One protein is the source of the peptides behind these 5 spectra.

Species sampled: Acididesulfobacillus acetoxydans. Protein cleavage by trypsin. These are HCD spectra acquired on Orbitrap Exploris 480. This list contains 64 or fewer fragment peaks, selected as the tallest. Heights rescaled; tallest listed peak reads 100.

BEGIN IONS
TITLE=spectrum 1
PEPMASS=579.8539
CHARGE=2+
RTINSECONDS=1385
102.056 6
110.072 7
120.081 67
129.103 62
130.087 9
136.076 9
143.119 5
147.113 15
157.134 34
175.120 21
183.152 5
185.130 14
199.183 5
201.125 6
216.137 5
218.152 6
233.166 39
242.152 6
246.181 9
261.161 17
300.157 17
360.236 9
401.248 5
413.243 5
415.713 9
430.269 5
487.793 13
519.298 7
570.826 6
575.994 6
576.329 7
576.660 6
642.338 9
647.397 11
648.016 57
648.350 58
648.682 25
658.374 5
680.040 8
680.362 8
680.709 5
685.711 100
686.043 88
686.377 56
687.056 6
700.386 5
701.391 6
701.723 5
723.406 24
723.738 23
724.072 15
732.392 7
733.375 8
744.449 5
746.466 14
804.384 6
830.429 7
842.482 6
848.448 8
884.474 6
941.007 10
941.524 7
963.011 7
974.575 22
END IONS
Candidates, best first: {"AIDLVKMAVAK": "99%"}
Identified fragments:
129.103: y(1)-18
130.087: y(1)-17
147.113: y(1)
157.134: a(2)
185.130: b(2)
201.125: y(2)-17
218.152: y(2)
300.157: b(3)
413.243: b(4)
487.793: y(9)(2+)
519.298: y(5)
647.397: y(6)
746.466: y(7)
842.482: b(8)
974.575: y(9)

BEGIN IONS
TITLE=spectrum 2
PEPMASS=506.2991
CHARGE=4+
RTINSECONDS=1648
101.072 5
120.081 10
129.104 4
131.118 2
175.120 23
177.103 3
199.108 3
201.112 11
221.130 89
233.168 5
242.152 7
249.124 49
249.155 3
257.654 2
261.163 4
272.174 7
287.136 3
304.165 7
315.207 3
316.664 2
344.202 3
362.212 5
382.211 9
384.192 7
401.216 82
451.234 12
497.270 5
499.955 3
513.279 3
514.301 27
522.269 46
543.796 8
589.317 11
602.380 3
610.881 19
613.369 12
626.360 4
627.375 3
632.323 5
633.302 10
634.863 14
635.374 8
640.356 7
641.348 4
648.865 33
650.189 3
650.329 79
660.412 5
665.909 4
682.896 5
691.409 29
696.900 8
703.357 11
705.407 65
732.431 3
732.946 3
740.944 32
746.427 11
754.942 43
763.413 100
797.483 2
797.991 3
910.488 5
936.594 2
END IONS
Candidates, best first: {"RFLGDNVQRPLLVLPER": "99%"}
Identified fragments:
101.072: imm. Q
120.081: imm. F
175.120: y(1)
201.112: y(3)(2+)
233.168: internal-FL-28
257.654: y(4)(2+)
261.163: internal-FL
287.136: y(2)-17
304.165: y(2)
384.192: y(3)-17
401.216: y(3)
497.270: y(4)-17
514.301: y(4)
543.796: b(9)(2+)
589.317: b(5)
610.881: y(10)(2+)
613.369: y(5)
640.356: b(11)-17(2+)
648.865: b(11)(2+)
660.412: y(11)(2+)
696.900: b(12)-17(2+)
703.357: b(6)
705.407: b(12)(2+)
746.427: b(13)-17(2+)
754.942: b(13)(2+)
936.594: y(8)
Likely interfering peptide: TFIQAFER [z=2] - b(2) 249.124, b(3) 362.212, y(3) 451.234, y(4) 522.269, y(5) 650.329, y(6) 763.413, y(7) 910.488

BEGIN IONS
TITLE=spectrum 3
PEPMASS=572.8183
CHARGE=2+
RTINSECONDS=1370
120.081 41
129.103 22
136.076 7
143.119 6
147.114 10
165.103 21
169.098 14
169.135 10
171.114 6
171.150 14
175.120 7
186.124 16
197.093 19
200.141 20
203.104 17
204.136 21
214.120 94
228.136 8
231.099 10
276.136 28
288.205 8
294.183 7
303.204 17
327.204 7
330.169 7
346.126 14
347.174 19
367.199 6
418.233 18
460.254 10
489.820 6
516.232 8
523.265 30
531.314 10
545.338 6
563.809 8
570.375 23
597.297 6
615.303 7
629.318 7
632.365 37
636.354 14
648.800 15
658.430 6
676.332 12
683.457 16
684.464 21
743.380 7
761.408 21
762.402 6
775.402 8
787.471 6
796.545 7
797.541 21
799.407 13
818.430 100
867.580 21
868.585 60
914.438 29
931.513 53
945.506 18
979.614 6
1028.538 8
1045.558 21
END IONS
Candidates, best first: {"VNLGETLDVGK": "99%"}
Identified fragments:
129.103: y(1)-18
143.119: internal-LG-28
147.114: y(1)
171.114: internal-LG
186.124: a(2)
197.093: b(2)-17
200.141: internal-NL-28
203.104: internal-ET-28
204.136: y(2)
214.120: b(2)
228.136: internal-NL
231.099: internal-ET
303.204: y(3)
327.204: b(3)
330.169: internal-TLD
367.199: b(4)-17
418.233: y(4)
531.314: y(5)
563.809: prec-18(2+)
597.297: b(6)-17
632.365: y(6)
761.408: y(7)
818.430: y(8)
931.513: y(9)
1028.538: y(10)-17
1045.558: y(10)
Likely interfering peptide: VVGLVTDGDLR [z=2] - y(1) 175.120, y(2) 288.205, y(4) 460.254, y(6) 676.332, y(7) 775.402, y(9) 945.506

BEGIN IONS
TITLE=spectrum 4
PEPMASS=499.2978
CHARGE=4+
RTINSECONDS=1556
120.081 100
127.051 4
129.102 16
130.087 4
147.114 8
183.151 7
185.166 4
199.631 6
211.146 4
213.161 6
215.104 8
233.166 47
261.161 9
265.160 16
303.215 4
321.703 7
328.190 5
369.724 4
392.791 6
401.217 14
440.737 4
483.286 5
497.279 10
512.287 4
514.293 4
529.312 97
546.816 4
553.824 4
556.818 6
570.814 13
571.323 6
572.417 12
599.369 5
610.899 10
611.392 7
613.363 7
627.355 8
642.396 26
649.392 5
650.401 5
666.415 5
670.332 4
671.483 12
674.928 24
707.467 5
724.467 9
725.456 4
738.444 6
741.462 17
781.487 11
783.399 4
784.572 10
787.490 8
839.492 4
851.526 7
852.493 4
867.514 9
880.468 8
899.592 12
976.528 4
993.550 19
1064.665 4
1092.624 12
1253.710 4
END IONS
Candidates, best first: {"FLGDNVQRPLLVLPERK": "99%"}
Identified fragments:
120.081: imm. F
129.102: y(1)-18
130.087: y(1)-17
147.114: y(1)
183.151: internal-PL-28
185.166: internal-LV-28
211.146: internal-PL
213.161: internal-LV
233.166: a(2)
261.161: b(2)
265.160: y(4)(2+)
303.215: y(2)
321.703: y(5)(2+)
512.287: y(4)-17
529.312: y(4)
570.814: b(10)(2+)
610.899: y(10)(2+)
627.355: b(11)(2+)
642.396: y(5)
666.415: y(11)-17(2+)
674.928: y(11)(2+)
724.467: y(12)(2+)
741.462: y(6)
781.487: y(13)(2+)
867.514: y(15)(2+)
1253.710: b(11)

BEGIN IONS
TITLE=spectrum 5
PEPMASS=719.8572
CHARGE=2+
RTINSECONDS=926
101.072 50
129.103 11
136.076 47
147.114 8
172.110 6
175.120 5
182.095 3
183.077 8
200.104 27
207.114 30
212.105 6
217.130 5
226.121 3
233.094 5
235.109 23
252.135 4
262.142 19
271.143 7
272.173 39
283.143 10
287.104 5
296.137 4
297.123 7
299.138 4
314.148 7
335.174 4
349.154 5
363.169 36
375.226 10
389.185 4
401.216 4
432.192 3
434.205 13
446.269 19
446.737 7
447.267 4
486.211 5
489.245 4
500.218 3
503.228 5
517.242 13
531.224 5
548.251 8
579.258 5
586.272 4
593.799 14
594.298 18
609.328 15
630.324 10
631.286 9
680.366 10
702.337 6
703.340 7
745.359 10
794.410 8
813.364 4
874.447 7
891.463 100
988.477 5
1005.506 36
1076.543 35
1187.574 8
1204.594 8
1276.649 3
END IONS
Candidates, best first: {"YAQANPNAYAIDK": "99%"}
Identified fragments:
101.072: imm. Q
129.103: y(1)-18
136.076: imm. Y
147.114: y(1)
172.110: internal-AQ-28
200.104: internal-AQ
207.114: a(2)
212.105: internal-NP
235.109: b(2)
262.142: y(2)
271.143: internal-AQA
283.143: internal-ANP
314.148: internal-QAN
335.174: a(3)
349.154: internal-NAY
363.169: b(3)
375.226: y(3)
434.205: b(4)
517.242: internal-PNAYA
531.224: b(5)-17
548.251: b(5)
593.799: y(11)-18(2+)
594.298: y(11)-17(2+)
609.328: y(5)
630.324: internal-PNAYAI
680.366: y(6)
794.410: y(7)
813.364: b(8)-17
891.463: y(8)
988.477: y(9)-17
1005.506: y(9)
1076.543: y(10)
1187.574: y(11)-17
1204.594: y(11)

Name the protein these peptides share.
Dihydroprymidine dehydrogenase domain II, 4Fe-4S cluster (DEACI_4127, A0A8S0WRH5).

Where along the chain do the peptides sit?
YAQANPNAYAIDK (146-158), RFLGDNVQRPLLVLPER (231-247), FLGDNVQRPLLVLPERK (232-248), VNLGETLDVGK (371-381), AIDLVKMAVAK (1034-1044).

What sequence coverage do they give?
Covered: 53 of 1471 residues = 4%.